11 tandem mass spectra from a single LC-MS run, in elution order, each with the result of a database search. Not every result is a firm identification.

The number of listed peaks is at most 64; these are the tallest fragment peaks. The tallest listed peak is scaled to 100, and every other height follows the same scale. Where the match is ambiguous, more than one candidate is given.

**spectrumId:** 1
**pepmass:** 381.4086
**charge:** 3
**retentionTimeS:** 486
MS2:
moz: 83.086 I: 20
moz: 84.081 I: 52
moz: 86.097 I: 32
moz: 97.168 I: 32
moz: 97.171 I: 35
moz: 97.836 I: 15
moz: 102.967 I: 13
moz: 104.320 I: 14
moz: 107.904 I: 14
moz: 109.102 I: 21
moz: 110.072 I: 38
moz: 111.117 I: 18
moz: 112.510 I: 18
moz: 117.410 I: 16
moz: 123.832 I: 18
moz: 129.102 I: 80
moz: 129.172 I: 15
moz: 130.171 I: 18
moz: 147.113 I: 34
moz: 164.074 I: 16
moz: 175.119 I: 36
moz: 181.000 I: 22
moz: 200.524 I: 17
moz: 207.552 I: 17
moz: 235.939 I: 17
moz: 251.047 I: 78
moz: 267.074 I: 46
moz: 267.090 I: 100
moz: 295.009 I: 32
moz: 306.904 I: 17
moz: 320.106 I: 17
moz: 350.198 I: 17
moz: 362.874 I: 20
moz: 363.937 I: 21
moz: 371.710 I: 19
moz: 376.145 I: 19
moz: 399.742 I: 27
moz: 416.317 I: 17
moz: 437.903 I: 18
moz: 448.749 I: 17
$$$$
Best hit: unidentified
Precursor neutral mass: 1141.204 Da

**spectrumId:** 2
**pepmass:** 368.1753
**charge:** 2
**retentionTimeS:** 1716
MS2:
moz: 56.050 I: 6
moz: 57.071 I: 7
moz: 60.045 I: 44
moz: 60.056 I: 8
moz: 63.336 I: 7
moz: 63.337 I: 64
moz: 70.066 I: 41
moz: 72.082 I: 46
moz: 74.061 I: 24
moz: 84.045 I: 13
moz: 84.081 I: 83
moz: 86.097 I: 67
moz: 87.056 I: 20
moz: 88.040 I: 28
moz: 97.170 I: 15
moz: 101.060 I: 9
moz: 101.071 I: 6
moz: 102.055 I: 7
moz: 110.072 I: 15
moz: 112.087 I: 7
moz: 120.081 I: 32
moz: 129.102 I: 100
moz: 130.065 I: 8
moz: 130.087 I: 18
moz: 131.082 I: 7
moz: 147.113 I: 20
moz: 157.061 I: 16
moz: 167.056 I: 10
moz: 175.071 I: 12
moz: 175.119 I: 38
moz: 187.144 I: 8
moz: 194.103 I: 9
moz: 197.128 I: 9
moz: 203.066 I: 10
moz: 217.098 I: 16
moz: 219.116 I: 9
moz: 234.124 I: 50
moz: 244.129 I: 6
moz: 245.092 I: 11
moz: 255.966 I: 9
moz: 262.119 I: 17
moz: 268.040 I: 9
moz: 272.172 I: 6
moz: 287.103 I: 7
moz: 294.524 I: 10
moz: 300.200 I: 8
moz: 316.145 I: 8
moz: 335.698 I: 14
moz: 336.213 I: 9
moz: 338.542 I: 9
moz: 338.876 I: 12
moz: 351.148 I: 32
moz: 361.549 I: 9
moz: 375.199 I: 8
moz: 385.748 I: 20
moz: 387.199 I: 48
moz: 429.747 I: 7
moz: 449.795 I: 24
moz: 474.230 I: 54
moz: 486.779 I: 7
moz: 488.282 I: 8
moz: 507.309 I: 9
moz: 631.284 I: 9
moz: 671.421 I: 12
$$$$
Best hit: unknown
Precursor neutral mass: 734.336 Da

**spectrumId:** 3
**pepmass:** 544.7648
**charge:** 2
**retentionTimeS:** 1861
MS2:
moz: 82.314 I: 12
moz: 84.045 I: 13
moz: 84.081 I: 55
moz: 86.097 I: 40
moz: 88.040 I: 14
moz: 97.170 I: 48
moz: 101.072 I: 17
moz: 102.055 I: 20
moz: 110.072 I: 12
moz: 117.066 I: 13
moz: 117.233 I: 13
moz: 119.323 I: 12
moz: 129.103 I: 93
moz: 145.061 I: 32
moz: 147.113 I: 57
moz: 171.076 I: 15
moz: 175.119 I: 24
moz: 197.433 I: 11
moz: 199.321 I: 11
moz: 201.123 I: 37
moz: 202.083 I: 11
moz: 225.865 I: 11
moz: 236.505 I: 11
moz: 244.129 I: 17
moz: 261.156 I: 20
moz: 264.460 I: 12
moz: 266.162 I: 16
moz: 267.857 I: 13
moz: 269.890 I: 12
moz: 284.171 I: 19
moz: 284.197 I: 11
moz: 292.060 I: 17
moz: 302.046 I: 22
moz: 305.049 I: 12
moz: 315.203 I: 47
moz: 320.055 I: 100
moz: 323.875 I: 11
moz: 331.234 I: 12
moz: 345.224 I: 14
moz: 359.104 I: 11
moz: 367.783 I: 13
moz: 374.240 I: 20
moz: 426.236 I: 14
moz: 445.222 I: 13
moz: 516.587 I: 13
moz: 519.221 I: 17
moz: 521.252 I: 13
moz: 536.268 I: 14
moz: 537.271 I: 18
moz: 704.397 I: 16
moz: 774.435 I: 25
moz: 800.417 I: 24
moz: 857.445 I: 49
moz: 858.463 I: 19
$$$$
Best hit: SGSGGGIEEPAK (good, 85%)
Matched intensity: 42%
Precursor neutral mass: 1087.515 Da
Fragment assignments:
147.113 y1
315.203 y3
800.417 y8
857.445 y9
145.061 b2
129.103 y1-H2O
201.123 y2-NH3
426.236 y4-H2O
117.066 a2
202.083 int GSG
84.045 Imm-E-H2O
84.081 Imm-K-NH3
86.097 Imm-L/I
102.055 Imm-E

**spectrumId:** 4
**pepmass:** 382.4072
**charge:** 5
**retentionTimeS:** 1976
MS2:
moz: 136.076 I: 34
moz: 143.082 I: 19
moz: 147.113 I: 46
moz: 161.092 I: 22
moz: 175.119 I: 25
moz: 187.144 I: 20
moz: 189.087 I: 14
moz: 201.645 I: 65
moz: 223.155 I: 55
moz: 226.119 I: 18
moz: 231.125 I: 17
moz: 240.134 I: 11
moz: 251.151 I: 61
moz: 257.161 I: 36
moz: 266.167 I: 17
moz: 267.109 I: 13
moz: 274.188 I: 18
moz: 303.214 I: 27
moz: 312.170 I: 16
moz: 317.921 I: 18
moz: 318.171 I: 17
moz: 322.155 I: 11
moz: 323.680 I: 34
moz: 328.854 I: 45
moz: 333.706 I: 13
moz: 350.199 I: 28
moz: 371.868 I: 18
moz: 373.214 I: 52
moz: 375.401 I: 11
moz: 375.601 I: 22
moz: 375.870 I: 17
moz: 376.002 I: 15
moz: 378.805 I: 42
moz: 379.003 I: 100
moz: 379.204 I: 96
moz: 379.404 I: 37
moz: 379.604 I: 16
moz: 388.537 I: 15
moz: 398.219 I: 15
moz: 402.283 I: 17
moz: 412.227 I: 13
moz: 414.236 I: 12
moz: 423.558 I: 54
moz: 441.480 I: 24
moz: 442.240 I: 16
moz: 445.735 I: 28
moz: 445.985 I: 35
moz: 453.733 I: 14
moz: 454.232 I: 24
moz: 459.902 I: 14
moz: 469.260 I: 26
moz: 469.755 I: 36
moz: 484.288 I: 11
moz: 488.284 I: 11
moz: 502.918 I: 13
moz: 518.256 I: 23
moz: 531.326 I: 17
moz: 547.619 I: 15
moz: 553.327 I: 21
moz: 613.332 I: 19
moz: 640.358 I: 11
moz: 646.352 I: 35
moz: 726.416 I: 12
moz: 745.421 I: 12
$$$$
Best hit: no reliable match
Precursor neutral mass: 1907.000 Da

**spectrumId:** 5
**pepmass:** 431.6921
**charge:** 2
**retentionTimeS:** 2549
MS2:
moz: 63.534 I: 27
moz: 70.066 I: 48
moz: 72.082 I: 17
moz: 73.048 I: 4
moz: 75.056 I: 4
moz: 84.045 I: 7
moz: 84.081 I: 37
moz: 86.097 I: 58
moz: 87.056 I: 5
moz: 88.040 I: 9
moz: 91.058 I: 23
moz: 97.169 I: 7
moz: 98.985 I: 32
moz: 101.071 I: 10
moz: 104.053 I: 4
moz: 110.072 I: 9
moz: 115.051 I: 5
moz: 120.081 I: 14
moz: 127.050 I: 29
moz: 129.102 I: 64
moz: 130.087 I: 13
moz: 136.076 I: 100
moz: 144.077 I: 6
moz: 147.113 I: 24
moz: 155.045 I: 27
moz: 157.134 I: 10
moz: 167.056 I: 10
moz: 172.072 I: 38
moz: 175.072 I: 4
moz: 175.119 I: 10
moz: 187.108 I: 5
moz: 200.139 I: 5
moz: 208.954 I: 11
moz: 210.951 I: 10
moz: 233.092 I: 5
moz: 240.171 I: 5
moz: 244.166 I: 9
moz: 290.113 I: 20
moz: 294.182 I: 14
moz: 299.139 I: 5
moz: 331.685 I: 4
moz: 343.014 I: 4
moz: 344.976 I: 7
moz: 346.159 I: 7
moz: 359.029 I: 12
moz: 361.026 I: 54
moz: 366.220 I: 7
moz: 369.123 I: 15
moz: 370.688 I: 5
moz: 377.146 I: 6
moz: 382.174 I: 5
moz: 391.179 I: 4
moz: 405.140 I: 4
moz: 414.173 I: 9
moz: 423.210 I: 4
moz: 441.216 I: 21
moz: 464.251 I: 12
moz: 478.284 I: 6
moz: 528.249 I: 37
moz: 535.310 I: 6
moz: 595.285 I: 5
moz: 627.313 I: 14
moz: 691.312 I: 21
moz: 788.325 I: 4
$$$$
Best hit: GNYSM[Oxidation]FK (good, 95%)
Matched intensity: 46%
Precursor neutral mass: 861.370 Da
Fragment assignments:
147.113 y1
294.182 y2
441.216 y3
528.249 y4
691.312 y5
346.159 y5^2+
172.072 b2
129.102 y1-H2O
130.087 y1-NH3
464.251 y4-CH4SO
627.313 y5-CH4SO
788.325 y6-NH3
155.045 b2-NH3
405.140 b4-NH3
144.077 a2
84.081 Imm-K-NH3
87.056 Imm-N
104.053 Imm-M
120.081 Imm-F
136.076 Imm-Y

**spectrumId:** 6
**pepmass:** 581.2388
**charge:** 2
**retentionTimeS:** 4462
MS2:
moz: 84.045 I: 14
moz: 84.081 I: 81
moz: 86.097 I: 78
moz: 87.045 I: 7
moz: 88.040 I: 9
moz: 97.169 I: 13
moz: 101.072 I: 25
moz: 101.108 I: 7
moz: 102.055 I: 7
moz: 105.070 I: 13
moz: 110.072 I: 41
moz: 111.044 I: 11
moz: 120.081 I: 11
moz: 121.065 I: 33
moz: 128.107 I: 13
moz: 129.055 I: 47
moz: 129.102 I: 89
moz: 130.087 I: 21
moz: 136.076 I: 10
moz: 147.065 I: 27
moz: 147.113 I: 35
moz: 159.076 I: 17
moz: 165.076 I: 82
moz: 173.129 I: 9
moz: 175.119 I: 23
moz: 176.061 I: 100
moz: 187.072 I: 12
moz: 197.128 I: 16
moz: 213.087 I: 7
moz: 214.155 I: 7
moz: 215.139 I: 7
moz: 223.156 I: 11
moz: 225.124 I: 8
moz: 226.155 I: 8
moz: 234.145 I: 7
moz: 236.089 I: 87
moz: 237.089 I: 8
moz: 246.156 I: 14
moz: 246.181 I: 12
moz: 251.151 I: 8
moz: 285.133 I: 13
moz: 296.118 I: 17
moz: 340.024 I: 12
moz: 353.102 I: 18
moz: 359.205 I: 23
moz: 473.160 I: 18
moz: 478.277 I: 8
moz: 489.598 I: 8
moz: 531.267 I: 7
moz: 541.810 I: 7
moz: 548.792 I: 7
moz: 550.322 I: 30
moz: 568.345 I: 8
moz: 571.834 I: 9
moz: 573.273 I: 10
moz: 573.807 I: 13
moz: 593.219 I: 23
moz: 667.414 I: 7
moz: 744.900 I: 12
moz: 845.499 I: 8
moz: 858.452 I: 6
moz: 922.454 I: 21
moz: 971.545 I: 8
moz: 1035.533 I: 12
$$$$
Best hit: none found
Precursor neutral mass: 1160.463 Da

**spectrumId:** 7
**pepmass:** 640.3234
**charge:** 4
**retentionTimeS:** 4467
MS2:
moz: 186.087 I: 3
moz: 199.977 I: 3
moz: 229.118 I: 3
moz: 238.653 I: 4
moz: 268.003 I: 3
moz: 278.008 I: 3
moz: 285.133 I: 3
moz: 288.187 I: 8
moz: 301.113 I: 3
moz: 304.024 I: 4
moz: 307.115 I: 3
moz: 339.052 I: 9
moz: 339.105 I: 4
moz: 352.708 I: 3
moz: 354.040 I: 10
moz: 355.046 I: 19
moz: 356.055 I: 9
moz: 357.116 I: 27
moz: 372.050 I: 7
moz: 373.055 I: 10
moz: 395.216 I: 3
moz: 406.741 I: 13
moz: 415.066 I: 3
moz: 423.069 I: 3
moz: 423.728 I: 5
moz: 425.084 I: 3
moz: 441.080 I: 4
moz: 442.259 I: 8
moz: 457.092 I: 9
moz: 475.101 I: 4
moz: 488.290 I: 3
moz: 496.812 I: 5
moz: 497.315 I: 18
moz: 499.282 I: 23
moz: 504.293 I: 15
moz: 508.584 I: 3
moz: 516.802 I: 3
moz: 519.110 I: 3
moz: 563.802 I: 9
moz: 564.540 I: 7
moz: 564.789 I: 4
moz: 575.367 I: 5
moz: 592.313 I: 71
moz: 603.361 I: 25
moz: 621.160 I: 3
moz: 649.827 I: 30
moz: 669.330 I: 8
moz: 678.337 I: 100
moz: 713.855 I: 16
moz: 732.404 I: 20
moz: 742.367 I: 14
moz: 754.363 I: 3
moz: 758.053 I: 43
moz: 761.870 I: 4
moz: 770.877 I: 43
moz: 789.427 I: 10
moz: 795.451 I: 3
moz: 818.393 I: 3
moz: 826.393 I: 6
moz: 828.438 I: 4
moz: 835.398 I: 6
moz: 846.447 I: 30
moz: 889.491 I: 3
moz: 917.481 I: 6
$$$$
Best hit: no reliable match
Precursor neutral mass: 2557.264 Da

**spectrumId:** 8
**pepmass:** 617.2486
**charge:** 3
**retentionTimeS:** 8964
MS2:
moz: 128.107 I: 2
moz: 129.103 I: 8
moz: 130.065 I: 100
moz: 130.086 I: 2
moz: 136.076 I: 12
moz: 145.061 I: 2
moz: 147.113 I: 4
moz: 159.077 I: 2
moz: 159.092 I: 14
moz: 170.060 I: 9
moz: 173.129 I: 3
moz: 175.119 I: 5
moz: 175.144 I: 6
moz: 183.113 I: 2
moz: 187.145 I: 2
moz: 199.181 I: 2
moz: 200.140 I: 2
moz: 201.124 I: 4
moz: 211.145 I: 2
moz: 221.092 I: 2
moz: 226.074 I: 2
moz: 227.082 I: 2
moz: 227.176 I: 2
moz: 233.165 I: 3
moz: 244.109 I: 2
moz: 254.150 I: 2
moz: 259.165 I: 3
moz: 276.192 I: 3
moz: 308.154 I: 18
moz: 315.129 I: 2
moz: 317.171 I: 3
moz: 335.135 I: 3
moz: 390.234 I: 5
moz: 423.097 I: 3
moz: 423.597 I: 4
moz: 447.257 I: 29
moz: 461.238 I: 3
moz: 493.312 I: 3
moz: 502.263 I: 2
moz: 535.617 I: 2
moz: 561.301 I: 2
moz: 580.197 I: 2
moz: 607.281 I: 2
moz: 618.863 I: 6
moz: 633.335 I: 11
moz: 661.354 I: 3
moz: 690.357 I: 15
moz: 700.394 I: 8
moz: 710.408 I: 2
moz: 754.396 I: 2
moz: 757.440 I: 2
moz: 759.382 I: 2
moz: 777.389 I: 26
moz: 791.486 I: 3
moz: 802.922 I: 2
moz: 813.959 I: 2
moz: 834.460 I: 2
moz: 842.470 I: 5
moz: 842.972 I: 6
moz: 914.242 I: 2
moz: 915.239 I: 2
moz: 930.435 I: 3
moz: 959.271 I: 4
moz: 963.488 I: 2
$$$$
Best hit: unidentified
Precursor neutral mass: 1848.724 Da

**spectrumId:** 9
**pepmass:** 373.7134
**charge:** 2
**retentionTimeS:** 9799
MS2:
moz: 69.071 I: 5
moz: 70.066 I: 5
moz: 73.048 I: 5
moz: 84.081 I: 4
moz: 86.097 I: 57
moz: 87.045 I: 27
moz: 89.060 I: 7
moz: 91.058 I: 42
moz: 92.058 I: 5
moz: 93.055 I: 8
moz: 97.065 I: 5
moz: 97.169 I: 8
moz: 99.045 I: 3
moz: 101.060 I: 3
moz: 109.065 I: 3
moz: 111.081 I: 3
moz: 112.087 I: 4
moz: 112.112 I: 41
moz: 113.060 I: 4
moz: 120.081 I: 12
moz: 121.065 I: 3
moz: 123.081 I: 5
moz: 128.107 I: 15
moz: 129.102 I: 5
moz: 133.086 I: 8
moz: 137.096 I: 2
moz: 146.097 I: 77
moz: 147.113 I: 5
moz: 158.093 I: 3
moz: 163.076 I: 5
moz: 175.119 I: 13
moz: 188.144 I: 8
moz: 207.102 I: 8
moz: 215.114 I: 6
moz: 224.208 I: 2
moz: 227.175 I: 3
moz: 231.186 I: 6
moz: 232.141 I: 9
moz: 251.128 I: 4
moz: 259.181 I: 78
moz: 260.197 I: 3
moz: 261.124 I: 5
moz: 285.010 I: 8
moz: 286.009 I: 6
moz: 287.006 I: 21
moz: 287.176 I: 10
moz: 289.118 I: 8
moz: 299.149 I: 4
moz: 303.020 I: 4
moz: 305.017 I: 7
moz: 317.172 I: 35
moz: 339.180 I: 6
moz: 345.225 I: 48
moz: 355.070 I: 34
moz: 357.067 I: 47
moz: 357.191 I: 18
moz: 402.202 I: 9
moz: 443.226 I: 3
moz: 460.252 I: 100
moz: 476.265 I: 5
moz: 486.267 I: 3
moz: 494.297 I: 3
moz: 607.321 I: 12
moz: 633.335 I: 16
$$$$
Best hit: unidentified
Precursor neutral mass: 745.412 Da

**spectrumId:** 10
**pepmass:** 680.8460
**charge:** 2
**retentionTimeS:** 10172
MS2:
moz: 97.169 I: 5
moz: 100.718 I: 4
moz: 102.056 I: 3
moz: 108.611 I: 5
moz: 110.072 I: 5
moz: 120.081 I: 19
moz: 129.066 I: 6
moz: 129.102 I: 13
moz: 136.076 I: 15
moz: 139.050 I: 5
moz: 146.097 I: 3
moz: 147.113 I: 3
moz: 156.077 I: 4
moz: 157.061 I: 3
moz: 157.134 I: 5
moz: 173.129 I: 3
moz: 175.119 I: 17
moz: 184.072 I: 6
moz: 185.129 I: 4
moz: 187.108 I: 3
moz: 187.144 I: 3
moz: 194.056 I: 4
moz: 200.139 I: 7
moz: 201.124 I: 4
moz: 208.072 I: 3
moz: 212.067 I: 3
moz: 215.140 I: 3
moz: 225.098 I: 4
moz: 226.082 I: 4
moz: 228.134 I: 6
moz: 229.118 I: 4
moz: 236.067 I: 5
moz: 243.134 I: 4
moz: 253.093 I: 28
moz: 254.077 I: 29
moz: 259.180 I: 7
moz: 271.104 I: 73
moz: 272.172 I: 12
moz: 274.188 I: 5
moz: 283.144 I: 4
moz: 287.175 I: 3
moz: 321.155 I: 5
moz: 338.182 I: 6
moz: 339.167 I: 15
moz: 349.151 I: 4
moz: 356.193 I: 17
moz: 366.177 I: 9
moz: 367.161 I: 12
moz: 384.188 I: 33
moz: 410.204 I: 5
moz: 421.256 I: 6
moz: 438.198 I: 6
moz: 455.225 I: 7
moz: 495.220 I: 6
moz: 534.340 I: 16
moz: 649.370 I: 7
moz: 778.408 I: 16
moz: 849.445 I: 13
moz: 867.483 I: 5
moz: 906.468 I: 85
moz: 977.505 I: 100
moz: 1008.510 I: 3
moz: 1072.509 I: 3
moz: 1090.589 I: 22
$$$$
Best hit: none found
Precursor neutral mass: 1359.677 Da

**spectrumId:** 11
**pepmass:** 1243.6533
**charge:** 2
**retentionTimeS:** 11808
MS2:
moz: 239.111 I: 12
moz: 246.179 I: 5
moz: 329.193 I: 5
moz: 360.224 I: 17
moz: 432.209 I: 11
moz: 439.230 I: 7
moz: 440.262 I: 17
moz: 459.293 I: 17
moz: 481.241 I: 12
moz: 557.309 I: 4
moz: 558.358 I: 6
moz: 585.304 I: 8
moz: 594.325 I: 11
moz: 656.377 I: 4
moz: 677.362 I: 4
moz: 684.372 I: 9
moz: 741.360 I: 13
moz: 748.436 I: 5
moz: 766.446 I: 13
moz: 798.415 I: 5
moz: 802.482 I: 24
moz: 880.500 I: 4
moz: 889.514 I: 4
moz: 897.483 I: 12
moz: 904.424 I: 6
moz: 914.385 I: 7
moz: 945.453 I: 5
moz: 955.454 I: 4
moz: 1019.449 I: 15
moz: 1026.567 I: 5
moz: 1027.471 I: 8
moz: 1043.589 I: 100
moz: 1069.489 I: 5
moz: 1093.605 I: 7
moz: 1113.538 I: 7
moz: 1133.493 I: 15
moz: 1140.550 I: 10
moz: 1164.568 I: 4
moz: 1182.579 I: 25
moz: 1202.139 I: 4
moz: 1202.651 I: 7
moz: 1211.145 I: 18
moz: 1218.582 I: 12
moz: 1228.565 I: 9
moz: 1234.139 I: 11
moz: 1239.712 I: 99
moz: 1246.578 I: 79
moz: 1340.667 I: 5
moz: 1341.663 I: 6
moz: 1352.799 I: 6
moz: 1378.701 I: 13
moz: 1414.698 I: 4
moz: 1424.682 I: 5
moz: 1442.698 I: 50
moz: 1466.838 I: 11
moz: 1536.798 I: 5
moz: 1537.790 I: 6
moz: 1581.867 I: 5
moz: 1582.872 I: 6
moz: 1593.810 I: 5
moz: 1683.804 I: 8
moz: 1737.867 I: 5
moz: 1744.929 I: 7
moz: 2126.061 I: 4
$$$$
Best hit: no peptide assigned
Precursor neutral mass: 2485.292 Da

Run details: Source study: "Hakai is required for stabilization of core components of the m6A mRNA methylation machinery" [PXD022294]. Organism of origin: Drosophila melanogaster. Proteolysis: trypsin. Setup: Q Exactive Plus, HCD.